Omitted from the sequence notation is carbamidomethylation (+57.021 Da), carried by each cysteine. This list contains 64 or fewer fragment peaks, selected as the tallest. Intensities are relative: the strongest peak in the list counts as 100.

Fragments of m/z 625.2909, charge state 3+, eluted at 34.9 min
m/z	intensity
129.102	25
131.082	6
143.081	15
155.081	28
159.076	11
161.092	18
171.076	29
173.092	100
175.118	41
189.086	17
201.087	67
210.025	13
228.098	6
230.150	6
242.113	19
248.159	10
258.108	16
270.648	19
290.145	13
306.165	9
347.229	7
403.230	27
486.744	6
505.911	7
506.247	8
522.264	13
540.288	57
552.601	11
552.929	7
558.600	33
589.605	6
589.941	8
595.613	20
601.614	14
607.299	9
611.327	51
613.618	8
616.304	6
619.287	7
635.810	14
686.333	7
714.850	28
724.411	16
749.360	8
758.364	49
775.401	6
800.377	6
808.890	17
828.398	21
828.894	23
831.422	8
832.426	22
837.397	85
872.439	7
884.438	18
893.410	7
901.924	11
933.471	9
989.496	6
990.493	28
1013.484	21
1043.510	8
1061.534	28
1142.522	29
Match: AEGTSGTKEECLAHIDR
Match probability: 90%
Elemental formula: C75H124N24O30S
Error: -6.8 ppm
Intensity explained: 72%
Backbone bonds with an ion: 16 of 16
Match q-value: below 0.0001
Order not fixed by the main ion series: none
Peaks accounted for:
129.102	25	?
131.082	6	internal GT-CO
143.081	15	?
155.081	28	?
159.076	11	internal GT
161.092	18	internal TS-CO
171.076	29	internal TS-H2O
173.092	100	a2+
175.118	41	y1+
189.086	17	internal TS
201.087	67	b2+
210.025	13	?
228.098	6	?
230.150	6	internal TK
242.113	19	?
248.159	10	?
258.108	16	b3+
270.648	19	y4++
290.145	13	y2+
306.165	9	y5++
347.229	7	?
403.230	27	y3+
486.744	6	?
505.911	7	?
506.247	8	?
522.264	13	?
540.288	57	y4+
552.601	11	?
552.929	7	?
558.600	33	y15+++
589.605	6	?
589.941	8	?
595.613	20	?
601.614	14	y16+++
607.299	9	?
611.327	51	y5+
613.618	8	?
616.304	6	?
619.287	7	precursor-H2O+++
635.810	14	y10++
686.333	7	y11++
714.850	28	y12++
724.411	16	y6+
749.360	8	y13-H2O++
758.364	49	y13++
775.401	6	?
800.377	6	y14-NH3++
808.890	17	y14++
828.398	21	y15-H2O++
828.894	23	y15-NH3++
831.422	8	?
832.426	22	?
837.397	85	y15++
872.439	7	?
884.438	18	y7+
893.410	7	y16-NH3++
901.924	11	y16++
933.471	9	?
989.496	6	?
990.493	28	?
1013.484	21	y8+
1043.510	8	?
1061.534	28	?
1142.522	29	y9+

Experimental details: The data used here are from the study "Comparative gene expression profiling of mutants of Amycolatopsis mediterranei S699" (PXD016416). Origin (species): Amycolatopsis mediterranei S699. Conditions of this sample: material: cells. The digest was prepared with trypsin. The spectra were recorded on Q Exactive.